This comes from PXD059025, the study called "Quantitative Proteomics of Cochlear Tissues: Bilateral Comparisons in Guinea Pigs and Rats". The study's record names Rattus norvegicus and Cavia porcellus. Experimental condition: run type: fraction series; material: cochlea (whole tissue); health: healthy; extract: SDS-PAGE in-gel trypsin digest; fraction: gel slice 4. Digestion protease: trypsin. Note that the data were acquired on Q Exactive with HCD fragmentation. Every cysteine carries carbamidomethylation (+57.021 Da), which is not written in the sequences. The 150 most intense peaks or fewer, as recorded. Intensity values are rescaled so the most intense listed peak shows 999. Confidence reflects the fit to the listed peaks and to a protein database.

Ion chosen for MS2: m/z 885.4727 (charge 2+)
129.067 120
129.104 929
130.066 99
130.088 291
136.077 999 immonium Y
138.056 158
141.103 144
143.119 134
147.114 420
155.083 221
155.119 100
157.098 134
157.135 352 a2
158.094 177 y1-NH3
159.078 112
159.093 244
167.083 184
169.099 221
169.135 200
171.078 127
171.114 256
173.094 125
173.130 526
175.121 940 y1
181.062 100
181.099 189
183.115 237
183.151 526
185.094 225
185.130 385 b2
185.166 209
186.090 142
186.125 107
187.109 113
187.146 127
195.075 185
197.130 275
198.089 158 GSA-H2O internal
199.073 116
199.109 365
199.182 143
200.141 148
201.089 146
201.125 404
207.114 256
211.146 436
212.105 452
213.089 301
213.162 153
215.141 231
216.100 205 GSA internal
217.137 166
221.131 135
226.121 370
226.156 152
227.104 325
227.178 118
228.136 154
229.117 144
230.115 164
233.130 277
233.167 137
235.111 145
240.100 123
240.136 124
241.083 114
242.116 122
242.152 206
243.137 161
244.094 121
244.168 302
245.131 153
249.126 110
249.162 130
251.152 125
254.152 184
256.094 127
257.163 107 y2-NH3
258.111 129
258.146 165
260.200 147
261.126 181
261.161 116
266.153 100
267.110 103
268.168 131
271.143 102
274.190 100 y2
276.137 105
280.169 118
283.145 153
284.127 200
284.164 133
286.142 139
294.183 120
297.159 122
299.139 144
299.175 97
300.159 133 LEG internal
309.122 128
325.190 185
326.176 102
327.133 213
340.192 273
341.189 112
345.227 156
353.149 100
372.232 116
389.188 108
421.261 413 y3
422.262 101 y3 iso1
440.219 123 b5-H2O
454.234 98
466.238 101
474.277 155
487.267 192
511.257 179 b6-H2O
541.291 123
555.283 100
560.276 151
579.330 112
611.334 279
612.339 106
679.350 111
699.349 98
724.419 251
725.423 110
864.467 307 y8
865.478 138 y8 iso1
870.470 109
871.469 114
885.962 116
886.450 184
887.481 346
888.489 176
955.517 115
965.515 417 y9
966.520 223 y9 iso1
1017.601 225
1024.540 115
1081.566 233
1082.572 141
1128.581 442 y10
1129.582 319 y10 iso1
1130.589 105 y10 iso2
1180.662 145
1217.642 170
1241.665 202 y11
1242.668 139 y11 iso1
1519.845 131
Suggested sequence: ALEGSALYTGSALDFVR
Assignment confidence: very likely
Other contenders: none found
Mods: none
Elemental formula: C79H124N20O26
Calculated monoisotopic mass: 1768.8996 Da
Error: +17.7 ppm
Intensity explained: 22%
Backbone bonds with an ion: 8 of 16
Order not shown by the fragments: A1-L2, E3-A6, G10-D14